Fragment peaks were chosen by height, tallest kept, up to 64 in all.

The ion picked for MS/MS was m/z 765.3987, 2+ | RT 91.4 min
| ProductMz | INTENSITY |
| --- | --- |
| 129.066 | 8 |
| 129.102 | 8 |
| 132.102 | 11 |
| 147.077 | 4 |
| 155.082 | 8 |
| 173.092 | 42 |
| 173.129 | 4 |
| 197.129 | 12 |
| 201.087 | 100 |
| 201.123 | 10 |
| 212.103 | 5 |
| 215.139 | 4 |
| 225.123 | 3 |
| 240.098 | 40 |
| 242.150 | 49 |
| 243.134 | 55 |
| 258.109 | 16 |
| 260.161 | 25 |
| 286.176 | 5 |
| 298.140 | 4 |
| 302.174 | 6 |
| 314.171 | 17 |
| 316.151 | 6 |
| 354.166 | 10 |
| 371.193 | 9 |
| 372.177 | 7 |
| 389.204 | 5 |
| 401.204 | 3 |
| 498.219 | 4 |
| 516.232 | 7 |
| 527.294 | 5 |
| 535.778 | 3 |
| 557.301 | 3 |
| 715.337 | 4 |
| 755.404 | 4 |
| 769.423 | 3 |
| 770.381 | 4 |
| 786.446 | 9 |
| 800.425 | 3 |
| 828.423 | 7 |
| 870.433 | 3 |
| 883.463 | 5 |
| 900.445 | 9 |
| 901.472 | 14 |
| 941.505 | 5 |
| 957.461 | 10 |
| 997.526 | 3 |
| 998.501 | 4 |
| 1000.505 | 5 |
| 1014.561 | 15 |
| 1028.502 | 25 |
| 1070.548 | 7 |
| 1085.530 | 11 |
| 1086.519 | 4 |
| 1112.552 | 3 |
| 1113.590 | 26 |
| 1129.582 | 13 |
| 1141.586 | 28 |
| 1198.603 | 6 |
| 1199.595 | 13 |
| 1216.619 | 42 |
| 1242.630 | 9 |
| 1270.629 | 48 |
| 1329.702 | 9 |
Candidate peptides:
* AEISDLDRQIEQL [99%]
Calculated monoisotopic mass: 1528.7733 Da; Precursor error: +6.2 ppm; Backbone bonds with an ion: 11 of 12; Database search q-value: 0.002; From protein: Serine/threonine-protein phosphatase 4 catalytic subunit (PPP4C, P60510); Protein positions: 2-14; Organism: Homo sapiens; Measured neutral mass: 1528.783 Da; Order taken from the database: A1-E2
Fragment ions:
  132.102 y1
  260.161 y2
  389.204 y3
  786.446 y6
  901.472 y7
  1014.561 y8
  1129.582 y9
  1216.619 y10
  1329.702 y11
  201.087 b2
  314.171 b3
  401.204 b4
  516.232 b5
  900.445 b8
  1028.502 b9
  1141.586 b10
  1270.629 b11
  242.150 y2-H2O
  243.134 y2-NH3
  371.193 y3-H2O
  372.177 y3-NH3
  769.423 y6-NH3
  883.463 y7-H2O
  997.526 y8-NH3
  1112.552 y9-NH3
  1198.603 y10-H2O
  1199.595 y10-NH3
  498.219 b5-H2O
  173.092 a2
  286.176 a3
  1000.505 a9
  1113.590 a10
  1242.630 a11
  173.129 internal IS-CO
  201.123 internal IS
  240.098 internal EQ-H2O
  258.109 internal EQ
  298.140 internal ISD-H2O
  316.151 internal ISD
  527.294 internal RQIE

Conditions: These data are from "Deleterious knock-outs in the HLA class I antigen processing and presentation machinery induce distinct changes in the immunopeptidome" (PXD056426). Biological source: Homo sapiens. Sample details: strain: HAP1; material: cultured cells; extract: HLA class I immunopeptides (W6/32 immunoprecipitation). No protease was added before measurement. The mass spectrometer used was Q Exactive HF, with HCD as the fragmentation method.